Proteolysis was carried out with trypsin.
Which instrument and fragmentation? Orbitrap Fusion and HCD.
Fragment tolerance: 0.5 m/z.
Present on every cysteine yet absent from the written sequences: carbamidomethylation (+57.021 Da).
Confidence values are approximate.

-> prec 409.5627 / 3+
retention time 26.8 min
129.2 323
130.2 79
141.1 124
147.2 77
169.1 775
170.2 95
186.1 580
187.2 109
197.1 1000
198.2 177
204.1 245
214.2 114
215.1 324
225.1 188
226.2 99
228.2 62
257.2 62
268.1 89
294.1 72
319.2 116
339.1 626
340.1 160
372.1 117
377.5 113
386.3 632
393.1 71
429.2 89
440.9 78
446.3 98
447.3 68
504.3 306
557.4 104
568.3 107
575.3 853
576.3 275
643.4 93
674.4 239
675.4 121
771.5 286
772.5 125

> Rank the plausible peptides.
ELNVPVAGKDGK - 99%

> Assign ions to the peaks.
147.2 -> y1 | 204.1 -> y2 | 319.2 -> y3 | 504.3 -> y5 | 575.3 -> y6 | 674.4 -> y7 | 771.5 -> y8 | 386.3 -> y8++ | 129.2 -> y1-H2O | 186.1 -> y2-H2O | 429.2 -> y4-H2O | 225.1 -> b2-H2O | 339.1 -> b3-H2O | 215.1 -> a2 | 576.3 -> y6 iso1 | 675.4 -> y7 iso1 | 772.5 -> y8 iso1

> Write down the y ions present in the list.
y1, y2, y3, y5, y6, y7 and y8.

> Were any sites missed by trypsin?
1 skipped, after K9.